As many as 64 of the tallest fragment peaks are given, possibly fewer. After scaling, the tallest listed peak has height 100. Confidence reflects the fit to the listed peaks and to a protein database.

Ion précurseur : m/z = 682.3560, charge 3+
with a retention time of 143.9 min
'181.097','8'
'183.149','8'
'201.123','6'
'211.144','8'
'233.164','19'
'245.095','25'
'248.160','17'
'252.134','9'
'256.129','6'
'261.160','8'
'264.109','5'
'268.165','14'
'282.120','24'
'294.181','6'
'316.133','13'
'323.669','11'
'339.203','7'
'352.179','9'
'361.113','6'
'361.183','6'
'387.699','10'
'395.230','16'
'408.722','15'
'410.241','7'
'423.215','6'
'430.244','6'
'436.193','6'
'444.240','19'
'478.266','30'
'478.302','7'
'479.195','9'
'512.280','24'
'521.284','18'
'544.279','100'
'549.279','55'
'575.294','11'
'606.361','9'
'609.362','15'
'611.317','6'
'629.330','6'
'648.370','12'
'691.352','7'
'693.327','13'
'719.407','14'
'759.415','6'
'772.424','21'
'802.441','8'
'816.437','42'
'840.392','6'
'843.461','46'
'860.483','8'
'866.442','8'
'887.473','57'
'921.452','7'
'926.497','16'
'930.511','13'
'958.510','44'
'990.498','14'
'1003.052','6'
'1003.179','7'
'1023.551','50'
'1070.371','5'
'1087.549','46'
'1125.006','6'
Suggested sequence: SGHPGLPLGAAPM(ox)AYTLFTK (99%)
Mods: oxidation on M13
Monoisotopic mass: 2044.0452 Da
Explained intensity: 78%
Bond coverage: 14 of 19
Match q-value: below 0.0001
Protein's organism: Chlorobaculum tepidum
Observed mass: 2044.046 Da
Residues whose order the peaks leave open: S1-H3, P4-G5, T16-L17, T19-K20
Peak assignments:
- 183.149: LP-CO internal
- 211.144: LP internal
- 233.164: LF-CO internal
- 245.095: PM(ox) internal
- 248.160: y2
- 261.160: LF internal
- 264.109: b3-H2O
- 268.165: PGL internal
- 282.120: b3
- 316.133: APM(ox) internal
- 323.669: b7^2+
- 339.203: PLGA internal
- 395.230: y3
- 408.722: b9^2+
- 410.241: PLGAA internal
- 436.193: b5
- 444.240: b10^2+
- 478.302: PGLPL internal
- 479.195: PM(ox)AY internal
- 512.280: y9-CH4SO^2+
- 521.284: a6
- 544.279: y9^2+
- 549.279: b6
- 609.362: y5
- 693.327: PM(ox)AYTL internal
- 759.415: b8
- 772.424: y6
- 816.437: b9
- 843.461: y7
- 887.473: b10
- 926.497: y8-CH4SO
- 930.511: a11
- 958.510: b11
- 990.498: y8
- 1023.551: y9-CH4SO
- 1087.549: y9

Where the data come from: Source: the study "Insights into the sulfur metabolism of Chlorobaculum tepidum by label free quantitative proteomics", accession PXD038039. Origin (species): Chlorobaculum tepidum TLS. The protein sample was treated with trypsin for digestion. Fragmentation type: HCD.